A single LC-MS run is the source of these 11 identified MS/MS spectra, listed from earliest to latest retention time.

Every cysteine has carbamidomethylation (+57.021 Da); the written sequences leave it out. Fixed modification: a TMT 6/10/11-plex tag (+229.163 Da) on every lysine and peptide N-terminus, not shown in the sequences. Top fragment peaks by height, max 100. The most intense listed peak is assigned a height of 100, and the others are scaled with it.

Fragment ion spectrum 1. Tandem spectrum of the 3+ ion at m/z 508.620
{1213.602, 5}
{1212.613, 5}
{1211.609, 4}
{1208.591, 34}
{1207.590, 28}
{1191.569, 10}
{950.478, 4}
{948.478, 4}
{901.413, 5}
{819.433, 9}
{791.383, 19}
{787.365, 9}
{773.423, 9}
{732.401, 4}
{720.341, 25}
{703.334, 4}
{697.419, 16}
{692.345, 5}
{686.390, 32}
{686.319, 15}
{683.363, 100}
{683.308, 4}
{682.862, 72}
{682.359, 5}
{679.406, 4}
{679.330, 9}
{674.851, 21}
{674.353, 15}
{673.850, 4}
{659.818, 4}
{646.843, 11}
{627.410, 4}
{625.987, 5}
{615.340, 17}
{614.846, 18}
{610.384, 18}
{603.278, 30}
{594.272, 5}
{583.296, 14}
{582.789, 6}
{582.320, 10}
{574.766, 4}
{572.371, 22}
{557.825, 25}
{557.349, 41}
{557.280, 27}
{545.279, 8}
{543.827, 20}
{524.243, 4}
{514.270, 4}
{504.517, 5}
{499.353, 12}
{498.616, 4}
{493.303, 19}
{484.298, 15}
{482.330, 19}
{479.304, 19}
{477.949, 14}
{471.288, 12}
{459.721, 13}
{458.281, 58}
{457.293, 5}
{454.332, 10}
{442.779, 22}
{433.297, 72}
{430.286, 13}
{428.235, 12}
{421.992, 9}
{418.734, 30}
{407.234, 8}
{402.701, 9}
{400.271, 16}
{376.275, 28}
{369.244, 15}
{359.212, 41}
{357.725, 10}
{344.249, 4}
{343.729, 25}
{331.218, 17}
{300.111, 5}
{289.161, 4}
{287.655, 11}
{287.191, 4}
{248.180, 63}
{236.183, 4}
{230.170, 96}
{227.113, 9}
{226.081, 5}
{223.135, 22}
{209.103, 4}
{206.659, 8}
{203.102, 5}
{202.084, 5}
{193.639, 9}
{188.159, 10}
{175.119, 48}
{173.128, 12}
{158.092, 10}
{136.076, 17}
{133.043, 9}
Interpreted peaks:
133.043 imm. C(cam)
230.170 intact tag
331.218 a1
359.212 b1
376.275 y1
418.734 y5 2+
430.286 a2
433.297 y2
458.281 b2
545.279 b7 2+
557.349 b3
572.371 y3-NH3
582.320 y8 2+
686.390 b4
732.401 y4-NH3
773.423 b5
819.433 y5-NH3
948.478 y6-NH3
First choice: EVVESCRGK picked at isotope +2 0.99
Bonds covered: 7 of 8
Species: Homo sapiens

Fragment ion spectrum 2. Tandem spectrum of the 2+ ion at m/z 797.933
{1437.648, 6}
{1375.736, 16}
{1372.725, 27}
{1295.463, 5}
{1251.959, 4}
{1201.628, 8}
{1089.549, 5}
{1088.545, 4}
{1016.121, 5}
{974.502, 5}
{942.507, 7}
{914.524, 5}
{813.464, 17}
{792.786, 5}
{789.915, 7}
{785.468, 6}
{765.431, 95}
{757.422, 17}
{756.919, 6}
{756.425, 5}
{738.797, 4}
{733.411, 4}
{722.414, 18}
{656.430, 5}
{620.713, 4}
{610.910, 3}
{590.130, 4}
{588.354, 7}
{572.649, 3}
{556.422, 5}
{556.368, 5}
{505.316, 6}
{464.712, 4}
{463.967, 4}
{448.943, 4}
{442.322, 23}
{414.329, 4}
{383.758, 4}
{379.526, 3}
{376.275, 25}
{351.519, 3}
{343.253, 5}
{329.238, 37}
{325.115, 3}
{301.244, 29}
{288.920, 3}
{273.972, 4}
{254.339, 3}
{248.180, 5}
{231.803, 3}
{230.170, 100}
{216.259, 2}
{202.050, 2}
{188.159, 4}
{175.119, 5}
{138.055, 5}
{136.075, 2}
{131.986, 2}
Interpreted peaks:
230.170 intact tag
301.244 a1
329.238 b1
376.275 y1
414.329 a2
442.322 b2
505.316 y2
556.368 b3
588.354 y3-CH4SO
765.431 precursor-CH4SO 2+
785.468 a5
813.464 b5
942.507 b6
974.502 y6-CH4SO
1088.545 y7-CH4SO
1089.549 b7
1201.628 y8-CH4SO
First choice: VLNQEEM(+15.99)EK picked at isotope +1 0.99
Bonds covered: 7 of 8
Species: Homo sapiens

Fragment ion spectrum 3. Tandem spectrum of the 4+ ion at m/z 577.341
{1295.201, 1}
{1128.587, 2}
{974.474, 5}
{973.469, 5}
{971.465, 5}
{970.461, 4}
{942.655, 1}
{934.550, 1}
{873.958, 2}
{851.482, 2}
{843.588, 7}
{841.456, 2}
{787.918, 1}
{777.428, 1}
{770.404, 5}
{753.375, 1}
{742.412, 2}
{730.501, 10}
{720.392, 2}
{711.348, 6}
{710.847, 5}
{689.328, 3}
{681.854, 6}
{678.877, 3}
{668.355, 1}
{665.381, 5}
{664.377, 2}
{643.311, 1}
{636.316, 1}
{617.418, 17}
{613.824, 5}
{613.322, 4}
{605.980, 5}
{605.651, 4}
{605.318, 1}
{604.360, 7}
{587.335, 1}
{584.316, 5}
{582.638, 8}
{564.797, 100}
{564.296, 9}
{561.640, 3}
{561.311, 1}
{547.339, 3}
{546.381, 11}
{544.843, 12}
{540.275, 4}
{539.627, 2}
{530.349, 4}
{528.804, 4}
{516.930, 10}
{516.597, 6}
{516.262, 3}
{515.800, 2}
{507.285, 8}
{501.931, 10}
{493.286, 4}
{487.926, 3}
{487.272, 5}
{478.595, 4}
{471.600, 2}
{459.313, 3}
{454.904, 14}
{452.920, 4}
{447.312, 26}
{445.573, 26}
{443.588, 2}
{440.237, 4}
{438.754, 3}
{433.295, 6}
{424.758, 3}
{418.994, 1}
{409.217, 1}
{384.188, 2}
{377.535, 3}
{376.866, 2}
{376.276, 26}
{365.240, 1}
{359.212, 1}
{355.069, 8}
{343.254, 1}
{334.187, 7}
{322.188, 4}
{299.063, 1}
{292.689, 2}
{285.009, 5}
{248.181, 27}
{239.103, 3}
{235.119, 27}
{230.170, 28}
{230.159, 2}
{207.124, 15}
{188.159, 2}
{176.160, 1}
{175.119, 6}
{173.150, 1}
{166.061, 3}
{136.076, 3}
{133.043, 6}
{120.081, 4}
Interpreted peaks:
133.043 imm. C(cam)
230.170 intact tag
334.187 int(PHV)
376.276 y1
376.866 b5 3+
409.217 b6 3+
438.754 b3 2+
447.312 y2
454.904 b7 3+
487.926 b8 3+
507.285 b4 2+
546.381 y3
564.797 b5 2+
613.322 b6 2+
613.824 b6 2+ iso1
617.418 y4
681.854 b7 2+
730.501 y5
843.588 y6
942.655 y7
1128.587 b5
First choice: KCEHDPHVLLAVAK picked at isotope +2 0.99
Bonds covered: 11 of 13
Species: Homo sapiens

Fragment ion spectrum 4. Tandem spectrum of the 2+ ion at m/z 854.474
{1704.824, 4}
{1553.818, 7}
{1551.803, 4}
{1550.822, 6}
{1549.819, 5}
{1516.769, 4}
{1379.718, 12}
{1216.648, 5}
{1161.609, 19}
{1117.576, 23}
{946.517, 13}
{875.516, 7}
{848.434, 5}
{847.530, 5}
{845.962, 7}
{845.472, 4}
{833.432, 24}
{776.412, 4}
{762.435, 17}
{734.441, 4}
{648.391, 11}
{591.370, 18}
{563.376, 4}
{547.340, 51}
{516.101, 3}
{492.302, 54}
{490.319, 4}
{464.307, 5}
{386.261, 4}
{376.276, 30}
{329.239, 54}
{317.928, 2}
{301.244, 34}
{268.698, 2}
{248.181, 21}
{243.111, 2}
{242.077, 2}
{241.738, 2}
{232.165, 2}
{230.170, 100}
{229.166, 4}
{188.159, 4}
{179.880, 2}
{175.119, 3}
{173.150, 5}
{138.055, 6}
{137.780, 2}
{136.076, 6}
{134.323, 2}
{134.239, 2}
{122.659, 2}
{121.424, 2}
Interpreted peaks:
136.076 imm. Y
230.170 intact tag
301.244 a1
329.239 b1
376.276 y1
464.307 a2
490.319 y2
492.302 b2
547.340 y3
563.376 a3
591.370 b3
648.391 b4
734.441 a5
762.435 b5
776.412 y5
833.432 y6
845.472 precursor-H2O 2+
845.962 precursor-NH3 2+
847.530 a6
875.516 b6
946.517 y7
1117.576 y9
1161.609 b9
1216.648 y10
1379.718 y11
First choice: VYVGNLGNN(+0.98)GNK 0.99
Bonds covered: 10 of 11
Species: Homo sapiens

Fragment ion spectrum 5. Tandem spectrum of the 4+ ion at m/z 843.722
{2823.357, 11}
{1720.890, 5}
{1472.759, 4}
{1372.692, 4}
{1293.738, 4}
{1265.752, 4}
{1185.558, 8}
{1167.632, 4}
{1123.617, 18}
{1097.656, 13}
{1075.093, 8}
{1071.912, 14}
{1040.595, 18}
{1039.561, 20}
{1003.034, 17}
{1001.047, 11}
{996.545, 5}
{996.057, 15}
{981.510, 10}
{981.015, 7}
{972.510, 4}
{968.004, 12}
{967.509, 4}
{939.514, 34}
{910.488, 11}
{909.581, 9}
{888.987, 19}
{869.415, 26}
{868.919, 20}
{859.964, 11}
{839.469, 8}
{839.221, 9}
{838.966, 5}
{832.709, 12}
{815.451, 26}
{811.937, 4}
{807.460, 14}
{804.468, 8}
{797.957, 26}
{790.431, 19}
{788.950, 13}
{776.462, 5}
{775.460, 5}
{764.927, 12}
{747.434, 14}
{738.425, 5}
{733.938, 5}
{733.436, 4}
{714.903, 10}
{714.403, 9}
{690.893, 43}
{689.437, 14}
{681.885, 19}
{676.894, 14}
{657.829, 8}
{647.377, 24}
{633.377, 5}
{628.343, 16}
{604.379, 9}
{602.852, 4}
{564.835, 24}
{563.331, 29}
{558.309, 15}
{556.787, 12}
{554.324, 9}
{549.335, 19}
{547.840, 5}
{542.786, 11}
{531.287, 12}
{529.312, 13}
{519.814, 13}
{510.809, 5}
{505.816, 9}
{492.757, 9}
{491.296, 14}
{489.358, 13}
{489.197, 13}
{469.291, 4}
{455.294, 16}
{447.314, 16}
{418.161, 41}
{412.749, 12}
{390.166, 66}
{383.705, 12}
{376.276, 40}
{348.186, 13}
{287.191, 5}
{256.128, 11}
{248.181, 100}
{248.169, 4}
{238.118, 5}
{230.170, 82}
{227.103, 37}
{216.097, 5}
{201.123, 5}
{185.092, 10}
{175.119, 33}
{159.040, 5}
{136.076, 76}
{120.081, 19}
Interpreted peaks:
120.081 imm. F
230.170 intact tag
238.118 int(SPA-H2O)
256.128 int(SPA)
287.191 b1
376.276 y1
412.749 b6 2+
447.314 y2
469.291 b7 2+
510.809 b8-H2O 2+
519.814 b8 2+
529.312 y7 2+
554.324 b9-H2O 2+
563.331 b9 2+
564.835 y8 2+
602.852 b10-H2O 2+
647.377 b11 2+
676.894 y10-H2O 2+
681.885 b12-H2O 2+
689.437 y4
690.893 b12 2+
714.403 y11 2+
714.903 y11 2+ iso1
738.425 b13-H2O 2+
747.434 b13 2+
764.927 y12 2+
788.950 b14-H2O 2+
797.957 b14 2+
804.468 y5
807.460 b6-NH3
815.451 y13 2+
838.966 precursor-H2O 4+
839.221 precursor-NH3 4+
839.469 precursor-NH3 4+ iso1
888.987 y14 2+
939.514 y15 2+
996.057 y16 2+
1001.047 b18 2+
1039.561 y17 2+
1040.595 y7-NH3
1075.093 y18 2+
1123.617 y19 2+
1265.752 a11
1293.738 b11
First choice: GLRGPNLTSPASITFTTGLEAPRDLEAK picked at isotope +1 0.99
Bonds covered: 20 of 27
Species: Homo sapiens

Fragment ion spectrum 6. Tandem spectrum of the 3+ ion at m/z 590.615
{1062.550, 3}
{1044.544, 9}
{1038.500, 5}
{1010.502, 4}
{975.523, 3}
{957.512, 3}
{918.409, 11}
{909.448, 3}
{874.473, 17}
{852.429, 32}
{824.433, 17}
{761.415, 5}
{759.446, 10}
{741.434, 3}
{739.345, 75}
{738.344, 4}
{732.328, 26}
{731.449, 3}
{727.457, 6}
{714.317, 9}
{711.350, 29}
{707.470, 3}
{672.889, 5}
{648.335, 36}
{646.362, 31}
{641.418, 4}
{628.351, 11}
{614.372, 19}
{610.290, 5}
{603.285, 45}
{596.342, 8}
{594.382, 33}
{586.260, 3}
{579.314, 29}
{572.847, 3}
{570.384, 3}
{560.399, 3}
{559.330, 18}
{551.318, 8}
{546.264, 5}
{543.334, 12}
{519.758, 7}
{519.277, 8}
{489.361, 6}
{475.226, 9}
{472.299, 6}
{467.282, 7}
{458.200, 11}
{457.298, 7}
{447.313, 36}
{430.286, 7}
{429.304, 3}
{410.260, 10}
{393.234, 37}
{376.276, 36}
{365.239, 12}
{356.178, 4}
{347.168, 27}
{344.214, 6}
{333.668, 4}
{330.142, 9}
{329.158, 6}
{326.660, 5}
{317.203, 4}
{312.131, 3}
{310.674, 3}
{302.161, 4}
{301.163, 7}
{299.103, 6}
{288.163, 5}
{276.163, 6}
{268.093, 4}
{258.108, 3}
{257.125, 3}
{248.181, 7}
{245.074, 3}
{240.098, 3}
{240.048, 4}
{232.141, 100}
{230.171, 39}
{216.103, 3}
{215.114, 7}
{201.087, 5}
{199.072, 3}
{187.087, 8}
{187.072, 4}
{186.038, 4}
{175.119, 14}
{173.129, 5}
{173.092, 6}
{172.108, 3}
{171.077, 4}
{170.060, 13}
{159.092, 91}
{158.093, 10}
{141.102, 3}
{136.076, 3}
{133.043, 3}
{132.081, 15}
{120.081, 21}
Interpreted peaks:
133.043 imm. C(cam)
136.076 imm. Y
158.093 y1-NH3
159.092 imm. W
175.119 y1
187.072 int(EG)
215.114 y2-NH3
230.171 intact tag
232.141 y2
240.098 int(EGA-H2O)
257.125 int(GAQ)
258.108 int(EGA)
329.158 y3-H2O
330.142 y3-NH3
347.168 y3
365.239 a1
393.234 b1
458.200 y4-NH3
475.226 y4
546.264 y5
551.318 a2
579.314 b2
586.260 y6-NH3
603.285 y6
711.350 a3
714.317 y7-H2O
732.328 y7
739.345 b3
824.433 a4
852.429 b4
918.409 y8
1038.500 b5
First choice: YWCLWEGAQN(+0.98)GR 0.99
Bonds covered: 11 of 11
Species: Homo sapiens

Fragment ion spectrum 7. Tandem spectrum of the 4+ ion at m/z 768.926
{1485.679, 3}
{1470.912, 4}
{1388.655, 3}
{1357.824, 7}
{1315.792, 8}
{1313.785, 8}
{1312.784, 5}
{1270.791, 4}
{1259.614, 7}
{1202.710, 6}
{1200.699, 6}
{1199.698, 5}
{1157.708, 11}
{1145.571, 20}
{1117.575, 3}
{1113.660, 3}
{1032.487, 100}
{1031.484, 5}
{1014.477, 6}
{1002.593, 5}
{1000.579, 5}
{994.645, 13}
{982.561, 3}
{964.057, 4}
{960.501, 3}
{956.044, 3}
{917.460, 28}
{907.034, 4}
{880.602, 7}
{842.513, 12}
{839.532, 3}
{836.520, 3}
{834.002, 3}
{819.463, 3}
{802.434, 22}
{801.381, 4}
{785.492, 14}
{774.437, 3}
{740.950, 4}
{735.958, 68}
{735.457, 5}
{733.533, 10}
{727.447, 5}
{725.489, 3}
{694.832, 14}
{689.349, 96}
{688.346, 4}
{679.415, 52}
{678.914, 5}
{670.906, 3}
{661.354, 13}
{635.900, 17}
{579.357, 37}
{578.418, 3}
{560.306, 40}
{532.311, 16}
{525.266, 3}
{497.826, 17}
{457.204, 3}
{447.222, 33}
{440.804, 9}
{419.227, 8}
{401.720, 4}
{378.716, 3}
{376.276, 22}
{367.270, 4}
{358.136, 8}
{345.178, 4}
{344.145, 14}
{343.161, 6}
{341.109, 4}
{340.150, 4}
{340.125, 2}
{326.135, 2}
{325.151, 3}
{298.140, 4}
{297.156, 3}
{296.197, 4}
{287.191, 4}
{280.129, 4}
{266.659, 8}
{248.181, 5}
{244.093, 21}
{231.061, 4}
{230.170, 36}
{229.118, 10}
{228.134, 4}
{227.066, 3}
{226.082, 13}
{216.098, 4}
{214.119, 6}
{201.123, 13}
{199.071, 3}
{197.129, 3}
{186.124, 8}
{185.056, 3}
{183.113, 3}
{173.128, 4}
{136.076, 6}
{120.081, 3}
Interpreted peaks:
120.081 imm. F
136.076 imm. Y
173.128 int(LS-CO)
183.113 int(LS-H2O)
186.124 int(NV-CO)
201.123 int(LS)
214.119 int(NV)
216.098 int(NE-CO)
226.082 int(NE-H2O)
228.134 int(LN)
229.118 int(LD)
230.170 intact tag
231.061 int(DD)
244.093 int(NE)
287.191 b1
340.125 int(NEN-H2O)
343.161 int(DLN)
344.145 int(LDD)
358.136 int(NEN)
367.270 y2 2+
376.276 y1
419.227 a2
440.804 y3 2+
447.222 b2
457.204 int(NENV)
497.826 y4 2+
532.311 a3
560.306 b3
579.357 y5 2+
635.900 y6 2+
661.354 a4
670.906 y7-NH3 2+
679.415 y7 2+
689.349 b4
727.447 y8-NH3 2+
733.533 y2
735.958 y8 2+
774.437 a5
785.492 y9 2+
802.434 b5
834.002 y10-NH3 2+
842.513 y10 2+
880.602 y3
907.034 y11 2+
917.460 b6
964.057 y12 2+
994.645 y4
1014.477 b7-H2O
1032.487 b7
1117.575 a8
1145.571 b8
1157.708 y5
1259.614 b9
1270.791 y6
1357.824 y7
1388.655 b10
1470.912 y8
1485.679 b11-NH3
First choice: GCIELDDLNENVLSLYNFKK picked at isotope +1 0.99
Bonds covered: 19 of 19
Species: Homo sapiens

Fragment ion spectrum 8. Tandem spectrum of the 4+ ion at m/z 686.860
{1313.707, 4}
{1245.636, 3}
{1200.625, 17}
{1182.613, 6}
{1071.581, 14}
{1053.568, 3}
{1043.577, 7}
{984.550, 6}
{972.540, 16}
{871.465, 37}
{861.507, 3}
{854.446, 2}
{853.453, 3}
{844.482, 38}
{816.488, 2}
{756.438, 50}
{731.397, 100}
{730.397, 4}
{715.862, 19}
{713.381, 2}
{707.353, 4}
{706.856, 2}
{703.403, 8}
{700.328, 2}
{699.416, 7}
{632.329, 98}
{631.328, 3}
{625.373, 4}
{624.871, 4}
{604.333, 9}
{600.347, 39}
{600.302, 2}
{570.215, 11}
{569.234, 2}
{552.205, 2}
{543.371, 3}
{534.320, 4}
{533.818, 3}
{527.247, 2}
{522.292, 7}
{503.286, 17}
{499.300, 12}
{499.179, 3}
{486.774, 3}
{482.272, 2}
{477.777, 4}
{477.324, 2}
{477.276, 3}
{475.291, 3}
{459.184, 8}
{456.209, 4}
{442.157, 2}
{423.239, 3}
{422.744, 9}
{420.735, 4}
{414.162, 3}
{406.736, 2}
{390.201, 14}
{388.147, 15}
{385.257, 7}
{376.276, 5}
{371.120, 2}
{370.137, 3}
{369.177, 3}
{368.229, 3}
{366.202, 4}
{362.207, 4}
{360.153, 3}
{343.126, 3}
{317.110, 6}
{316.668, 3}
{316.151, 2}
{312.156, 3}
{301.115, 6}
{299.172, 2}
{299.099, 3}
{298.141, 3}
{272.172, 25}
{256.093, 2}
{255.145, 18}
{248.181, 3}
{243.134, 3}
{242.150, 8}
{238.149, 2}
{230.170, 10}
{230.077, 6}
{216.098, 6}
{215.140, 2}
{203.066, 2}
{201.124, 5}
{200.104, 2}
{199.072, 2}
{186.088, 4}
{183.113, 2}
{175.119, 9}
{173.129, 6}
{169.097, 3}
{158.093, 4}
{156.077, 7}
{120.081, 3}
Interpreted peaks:
158.093 y1-NH3
173.129 int(SL-CO)
175.119 y1
183.113 int(SL-H2O)
186.088 int(NA)
200.104 int(QA)
201.124 int(SL)
203.066 int(SD)
215.140 int(LE-CO)
216.098 int(TN)
230.077 int(DN)
230.170 intact tag
242.150 int(LQ)
243.134 int(LE)
255.145 y2-NH3
272.172 y2
298.141 int(SLD-H2O)
299.099 int(SDN-H2O)
299.172 int(NAI)
301.115 int(DNA)
316.151 int(SLD)
317.110 int(SDN)
362.207 a1
368.229 y3-NH3
385.257 y3
388.147 int(ASDN)
390.201 b1
475.291 a2
482.272 y4-NH3
499.300 y4
503.286 b2
600.347 y5
604.333 a3
632.329 b3
699.416 y6
703.403 a4
713.381 b4-H2O
731.397 b4
756.438 y7
816.488 a5
844.482 b5
853.453 y8-H2O
854.446 y8-NH3
871.465 y8
972.540 b6
984.550 y9
1043.577 b7
1053.568 y10-H2O
1071.581 y10
1182.613 y11-H2O
1200.625 y11
1245.636 b9
1313.707 y12
First choice: CLEVLQASDNAIESLDGVTNLPR picked at isotope +1 0.99
Bonds covered: 20 of 22
Species: Homo sapiens

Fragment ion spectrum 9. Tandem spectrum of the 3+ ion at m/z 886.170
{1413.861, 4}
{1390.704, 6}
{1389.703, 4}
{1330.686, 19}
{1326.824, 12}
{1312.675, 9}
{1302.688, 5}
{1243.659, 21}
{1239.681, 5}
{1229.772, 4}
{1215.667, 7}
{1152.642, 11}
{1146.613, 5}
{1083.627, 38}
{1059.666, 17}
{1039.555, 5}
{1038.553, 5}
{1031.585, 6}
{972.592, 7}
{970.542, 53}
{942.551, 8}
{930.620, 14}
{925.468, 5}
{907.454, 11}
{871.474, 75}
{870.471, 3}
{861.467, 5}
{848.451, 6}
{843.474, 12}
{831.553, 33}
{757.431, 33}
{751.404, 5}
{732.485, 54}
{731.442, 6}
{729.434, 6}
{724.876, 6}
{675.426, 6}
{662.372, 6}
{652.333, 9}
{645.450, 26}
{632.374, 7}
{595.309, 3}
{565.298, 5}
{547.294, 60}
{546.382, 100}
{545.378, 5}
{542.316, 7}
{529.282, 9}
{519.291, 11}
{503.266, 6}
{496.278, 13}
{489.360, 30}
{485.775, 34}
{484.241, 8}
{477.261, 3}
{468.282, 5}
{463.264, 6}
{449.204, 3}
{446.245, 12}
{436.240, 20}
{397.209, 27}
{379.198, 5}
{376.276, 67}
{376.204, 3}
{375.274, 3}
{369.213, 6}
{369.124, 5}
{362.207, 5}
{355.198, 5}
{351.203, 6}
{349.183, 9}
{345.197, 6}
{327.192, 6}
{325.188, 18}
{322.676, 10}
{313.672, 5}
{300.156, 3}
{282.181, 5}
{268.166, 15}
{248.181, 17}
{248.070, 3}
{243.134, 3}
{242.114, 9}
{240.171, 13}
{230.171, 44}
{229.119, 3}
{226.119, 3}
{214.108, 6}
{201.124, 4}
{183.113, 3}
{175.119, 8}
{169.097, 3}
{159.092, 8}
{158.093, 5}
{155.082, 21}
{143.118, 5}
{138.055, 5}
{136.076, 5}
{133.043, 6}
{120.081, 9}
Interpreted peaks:
133.043 imm. C(cam)
155.082 int(PG)
201.124 int(Q(+0.98)V-CO)
229.119 int(Q(+0.98)V)
230.171 intact tag
242.114 int(SPG)
243.134 int(IQ(+0.98))
248.070 int(CS)
268.166 int(PGI)
300.156 int(TTP)
325.188 int(PLN)
345.197 b1
355.198 int(SPGI)
376.276 y1
397.209 int(PGIQ(+0.98))
446.245 b2
489.360 y2
496.278 int(PGIQ(+0.98)V)
529.282 b3-H2O
546.382 y3
547.294 b3
645.450 y4
729.434 a5
732.485 y5
757.431 b5
831.553 y6
843.474 a6
871.474 b6
930.620 y7
942.551 a7
970.542 b7
1059.666 y8
1083.627 b8
1215.667 a9
1229.772 y10
1243.659 b9
1302.688 a10
1312.675 b10-H2O
1326.824 y11
1330.686 b10
1413.861 y12
First choice: DTTPLNVLCSPGIQ(+0.98)VVSVGIK 0.99
Bonds covered: 18 of 20
Species: Homo sapiens

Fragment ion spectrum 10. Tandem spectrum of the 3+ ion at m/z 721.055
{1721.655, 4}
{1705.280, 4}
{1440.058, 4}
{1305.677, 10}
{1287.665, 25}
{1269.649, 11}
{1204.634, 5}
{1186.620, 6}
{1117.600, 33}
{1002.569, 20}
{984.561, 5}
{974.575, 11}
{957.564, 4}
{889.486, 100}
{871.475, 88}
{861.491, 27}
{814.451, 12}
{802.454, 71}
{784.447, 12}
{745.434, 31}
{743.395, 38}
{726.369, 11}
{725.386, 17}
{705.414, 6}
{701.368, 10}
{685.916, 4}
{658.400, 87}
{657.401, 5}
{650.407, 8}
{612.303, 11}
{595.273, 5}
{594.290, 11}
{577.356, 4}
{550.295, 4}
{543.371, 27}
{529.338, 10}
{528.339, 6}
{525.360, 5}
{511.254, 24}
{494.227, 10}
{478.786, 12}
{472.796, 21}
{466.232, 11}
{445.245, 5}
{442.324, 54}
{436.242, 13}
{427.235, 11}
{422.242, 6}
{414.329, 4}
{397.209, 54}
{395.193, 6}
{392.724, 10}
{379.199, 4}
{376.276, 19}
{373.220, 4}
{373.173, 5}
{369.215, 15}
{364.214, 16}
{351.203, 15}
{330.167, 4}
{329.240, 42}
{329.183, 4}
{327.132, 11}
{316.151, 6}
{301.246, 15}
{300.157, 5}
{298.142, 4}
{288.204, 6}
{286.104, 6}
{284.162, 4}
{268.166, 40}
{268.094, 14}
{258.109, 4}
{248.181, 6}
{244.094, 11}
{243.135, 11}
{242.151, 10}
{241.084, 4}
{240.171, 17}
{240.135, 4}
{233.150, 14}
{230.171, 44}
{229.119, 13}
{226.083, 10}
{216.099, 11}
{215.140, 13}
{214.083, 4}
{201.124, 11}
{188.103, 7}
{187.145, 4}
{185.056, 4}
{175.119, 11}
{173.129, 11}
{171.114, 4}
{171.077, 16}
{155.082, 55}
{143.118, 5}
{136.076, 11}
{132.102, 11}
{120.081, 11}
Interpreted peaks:
132.102 y1
143.118 int(GI-CO)
155.082 int(PG)
171.114 int(GI)
173.129 int(SL-CO)
188.103 int(NT-CO)
201.124 int(SL)
215.140 y2-H2O
216.099 int(NT)
226.083 int(EN-H2O)
229.119 int(LD)
230.171 intact tag
233.150 y2
243.135 int(IE)
244.094 int(EN)
268.166 int(IPG)
298.142 int(SLD-H2O)
300.157 int(GIE)
301.246 a1
316.151 int(SLD)
329.183 y3-H2O
329.240 b1
330.167 y3-NH3
369.215 int(TIPG)
373.173 int(GSLD)
397.209 int(PGIE)
414.329 a2
442.324 b2
511.254 int(PGIEN)
525.360 b3-H2O
543.371 b3
612.303 int(PGIENT)
658.400 b4
725.386 y7-H2O
726.369 y7-NH3
743.395 y7
745.434 b5
784.447 b6-H2O
802.454 b6
861.491 a7
871.475 b7-H2O
889.486 b7
974.575 a8
984.561 b8-H2O
1002.569 b8
1117.600 b9
1186.620 b10-H2O
1204.634 b10
1287.665 b11-H2O
1305.677 b11
First choice: VLTDSGSLDSTIPGIENTI 0.99
Bonds covered: 14 of 18
Species: Homo sapiens

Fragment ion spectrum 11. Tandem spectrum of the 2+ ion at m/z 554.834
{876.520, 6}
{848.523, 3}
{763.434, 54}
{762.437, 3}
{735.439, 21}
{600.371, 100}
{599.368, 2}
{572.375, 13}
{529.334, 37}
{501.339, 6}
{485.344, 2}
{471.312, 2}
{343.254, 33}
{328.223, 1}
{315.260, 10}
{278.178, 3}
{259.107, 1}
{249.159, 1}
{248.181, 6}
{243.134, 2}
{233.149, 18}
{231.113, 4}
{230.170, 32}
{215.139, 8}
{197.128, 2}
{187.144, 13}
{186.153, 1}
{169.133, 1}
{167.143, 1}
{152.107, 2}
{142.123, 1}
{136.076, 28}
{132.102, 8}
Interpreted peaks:
132.102 y1
136.076 imm. Y
215.139 y2-H2O
230.170 intact tag
233.149 y2
315.260 a1
328.223 y3-H2O
343.254 b1
501.339 a2
529.334 b2
572.375 a3
600.371 b3
735.439 a4
763.434 b4
848.523 a5
876.520 b5
First choice: LWAYLTI 0.99
Bonds covered: 6 of 6

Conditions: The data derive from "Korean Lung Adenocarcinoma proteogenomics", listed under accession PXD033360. The sample material stems from Homo sapiens. Sample details: material: lung tissue; clinical group: never-smoker lung adenocarcinoma without EGFR or ALK alteration; extract: tryptic peptides, high-pH reversed-phase fraction, global proteome; fraction: 8. Cleaved with trypsin. Instrument = Q Exactive; fragmentation = HCD.